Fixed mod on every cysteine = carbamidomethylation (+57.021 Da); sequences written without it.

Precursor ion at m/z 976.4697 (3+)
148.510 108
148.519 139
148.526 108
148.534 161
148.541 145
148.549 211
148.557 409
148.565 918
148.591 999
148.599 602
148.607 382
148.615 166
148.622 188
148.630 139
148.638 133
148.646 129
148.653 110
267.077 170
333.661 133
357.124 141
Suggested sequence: unknown

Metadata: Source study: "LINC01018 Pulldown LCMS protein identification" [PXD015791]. Origin (species): Homo sapiens. The sample: strain: humanized TK-NOG mouse; material: liver tissue lysate; treatment: LINC01018 RNA pull-down; extract: biotin-RNA pull-down eluate. Proteolysis was carried out with trypsin. Spectra from Orbitrap Fusion Lumos, fragmentation method HCD.